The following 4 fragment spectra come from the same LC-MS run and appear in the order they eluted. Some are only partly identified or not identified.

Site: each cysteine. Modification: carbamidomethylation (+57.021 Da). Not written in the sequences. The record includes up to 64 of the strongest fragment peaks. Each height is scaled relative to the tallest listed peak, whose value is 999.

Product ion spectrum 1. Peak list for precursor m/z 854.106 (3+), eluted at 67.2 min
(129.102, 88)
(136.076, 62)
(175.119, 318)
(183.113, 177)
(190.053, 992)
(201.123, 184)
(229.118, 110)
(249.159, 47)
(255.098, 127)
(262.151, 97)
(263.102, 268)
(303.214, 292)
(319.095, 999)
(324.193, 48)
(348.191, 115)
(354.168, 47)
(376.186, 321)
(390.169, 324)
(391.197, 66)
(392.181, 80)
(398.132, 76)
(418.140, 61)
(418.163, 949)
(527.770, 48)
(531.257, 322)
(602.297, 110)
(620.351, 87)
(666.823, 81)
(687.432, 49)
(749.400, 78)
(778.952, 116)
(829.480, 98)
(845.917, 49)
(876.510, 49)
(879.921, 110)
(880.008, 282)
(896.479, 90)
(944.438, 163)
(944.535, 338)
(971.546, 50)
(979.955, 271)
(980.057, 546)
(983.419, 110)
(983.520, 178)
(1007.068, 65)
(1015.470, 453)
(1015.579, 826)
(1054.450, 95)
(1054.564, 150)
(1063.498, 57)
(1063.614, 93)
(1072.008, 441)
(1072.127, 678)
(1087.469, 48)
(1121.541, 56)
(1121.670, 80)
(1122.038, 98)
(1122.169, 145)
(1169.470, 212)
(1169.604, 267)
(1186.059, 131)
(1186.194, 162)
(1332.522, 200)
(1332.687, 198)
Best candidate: [Acetyl]-M[Oxidation]EVLAAETTSQQERLQAIAEKR 90%
Backbone bonds with an ion: 5 of 21
Peak annotations: 319.095 b2, 190.053 b1, 418.163 b3, 390.169 a3, 175.119 y1, 303.214 y2, 255.098 b2-64, 354.168 b3-64

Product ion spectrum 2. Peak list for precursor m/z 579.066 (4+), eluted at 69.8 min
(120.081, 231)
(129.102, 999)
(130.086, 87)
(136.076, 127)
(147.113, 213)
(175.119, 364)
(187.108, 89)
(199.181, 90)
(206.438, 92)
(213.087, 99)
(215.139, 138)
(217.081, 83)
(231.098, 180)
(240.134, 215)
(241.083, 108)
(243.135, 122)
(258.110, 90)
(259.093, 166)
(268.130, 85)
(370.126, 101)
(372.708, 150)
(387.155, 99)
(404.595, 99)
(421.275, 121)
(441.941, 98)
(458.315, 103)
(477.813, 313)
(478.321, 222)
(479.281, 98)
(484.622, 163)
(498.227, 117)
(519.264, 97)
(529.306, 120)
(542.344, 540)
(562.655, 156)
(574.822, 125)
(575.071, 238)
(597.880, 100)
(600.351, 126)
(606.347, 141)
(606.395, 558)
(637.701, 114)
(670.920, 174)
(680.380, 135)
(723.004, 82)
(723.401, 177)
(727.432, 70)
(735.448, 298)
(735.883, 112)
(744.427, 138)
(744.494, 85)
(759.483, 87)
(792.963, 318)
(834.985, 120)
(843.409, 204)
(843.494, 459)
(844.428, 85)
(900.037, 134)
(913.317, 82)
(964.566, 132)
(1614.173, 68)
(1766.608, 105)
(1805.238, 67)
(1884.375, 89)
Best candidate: KQEELTDEEKEIINRVIAR 90%
Backbone bonds with an ion: 11 of 18
Peak annotations: 606.395 y10(2+), 542.344 y9(2+), 175.119 y1, 792.963 y13(2+), 477.813 y8(2+), 735.448 y12(2+), 575.071 prec-17(4+) M+1, 120.081 b2-18(2+), 240.134 b2-17, 670.920 y11(2+), 562.655 y14(3+), 600.351 y15(3+), 574.822 prec-17(4+), 421.275 y7(2+), 498.227 b4-17, 458.315 y4, 597.880 y10-17(2+), 404.595 y10(3+), 387.155 internal QEE, 844.428 b7

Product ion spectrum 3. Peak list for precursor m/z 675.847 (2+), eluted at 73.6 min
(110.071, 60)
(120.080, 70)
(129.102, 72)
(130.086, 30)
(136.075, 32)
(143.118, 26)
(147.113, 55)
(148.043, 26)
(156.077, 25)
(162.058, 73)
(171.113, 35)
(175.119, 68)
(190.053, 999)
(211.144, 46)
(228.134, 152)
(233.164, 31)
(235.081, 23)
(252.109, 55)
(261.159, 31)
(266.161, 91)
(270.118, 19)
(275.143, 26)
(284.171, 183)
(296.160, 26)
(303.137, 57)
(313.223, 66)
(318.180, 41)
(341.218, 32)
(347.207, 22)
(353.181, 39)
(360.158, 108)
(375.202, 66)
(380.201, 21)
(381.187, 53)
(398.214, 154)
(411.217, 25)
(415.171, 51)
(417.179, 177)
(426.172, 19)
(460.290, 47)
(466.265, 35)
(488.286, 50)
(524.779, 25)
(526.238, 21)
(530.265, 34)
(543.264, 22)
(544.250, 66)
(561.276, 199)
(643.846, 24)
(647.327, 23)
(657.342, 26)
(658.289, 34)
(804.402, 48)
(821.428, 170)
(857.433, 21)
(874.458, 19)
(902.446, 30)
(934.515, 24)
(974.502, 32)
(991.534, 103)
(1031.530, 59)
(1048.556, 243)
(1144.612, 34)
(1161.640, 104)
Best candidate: [Acetyl]-M[Oxidation]IGGLFIYNHK 99%
Backbone bonds with an ion: 9 of 10
Peak annotations: 190.053 b1, 1048.556 y9, 561.276 y4, 284.171 y2, 417.179 b4, 821.428 y6, 398.214 y3, 228.134 internal IGG, 360.158 b3, 1161.640 y10, 991.534 y8, 266.161 y2-18, 162.058 a1, 129.102 y1-18, 120.080 imm(F), 544.250 y4-17, 375.202 internal GGLF, 110.071 imm(H), 1031.530 y9-17, 303.137 b2, 147.113 y1, 252.109 internal NH, 381.187 y3-17, 415.171 internal YNH, 804.402 y6-17, 318.180 internal GLF, 353.181 b4-64, 171.113 internal IG, 466.265 b5-64, 1144.612 y10-17, 530.265 b5, 136.075 imm(Y), 974.502 y8-17, 341.218 internal IGGL, 233.164 internal LF-28, 261.159 internal LF, 130.086 y1-17, 296.160 b3-64, 275.143 a2, 143.118 internal IG-28, 411.217 y6(2+), 524.779 y9(2+), 934.515 y7, 643.846 prec-64(2+), 543.264 y4-18, 380.201 y3-18

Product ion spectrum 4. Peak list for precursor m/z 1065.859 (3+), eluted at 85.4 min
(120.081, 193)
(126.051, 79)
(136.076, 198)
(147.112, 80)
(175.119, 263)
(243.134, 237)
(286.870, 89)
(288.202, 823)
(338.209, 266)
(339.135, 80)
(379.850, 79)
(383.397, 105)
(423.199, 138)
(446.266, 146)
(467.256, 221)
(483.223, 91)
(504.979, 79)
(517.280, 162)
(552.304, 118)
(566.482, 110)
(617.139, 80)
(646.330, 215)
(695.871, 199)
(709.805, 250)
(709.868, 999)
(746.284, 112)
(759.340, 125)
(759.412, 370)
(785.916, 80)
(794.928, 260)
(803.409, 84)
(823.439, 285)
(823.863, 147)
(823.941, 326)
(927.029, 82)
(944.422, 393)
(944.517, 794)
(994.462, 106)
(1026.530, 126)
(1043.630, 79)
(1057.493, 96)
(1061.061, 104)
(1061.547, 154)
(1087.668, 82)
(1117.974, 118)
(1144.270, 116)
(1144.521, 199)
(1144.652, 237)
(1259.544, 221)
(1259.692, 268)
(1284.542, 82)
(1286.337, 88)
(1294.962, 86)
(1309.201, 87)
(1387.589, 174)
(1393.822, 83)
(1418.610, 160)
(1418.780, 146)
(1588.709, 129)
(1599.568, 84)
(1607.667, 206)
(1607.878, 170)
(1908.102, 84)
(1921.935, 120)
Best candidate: [Gln->pyro-Glu]-QILELEERHSAEVAGYQDSIGQLENDLR 60%
Peak annotations: 709.868 b12(2+), 288.202 y2, 759.412 y6, 338.209 b3, 175.119 y1, 467.256 b4, 646.330 y5, 136.076 imm(Y), 517.280 y4, 785.916 b14-18(2+)

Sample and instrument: The sample analysed here came from Homo sapiens. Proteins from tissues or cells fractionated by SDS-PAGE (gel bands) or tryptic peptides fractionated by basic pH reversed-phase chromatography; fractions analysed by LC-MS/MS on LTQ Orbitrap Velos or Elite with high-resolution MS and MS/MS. Conditions of this sample: clinical group: histologically normal; time: adult; material: frontal cortex; extract: basic reversed-phase peptide fractionation; method: basic reversed-phase fractionation, LTQ Orbitrap Elite; fraction: 21. The digestion used trypsin. Frag. method: HCD.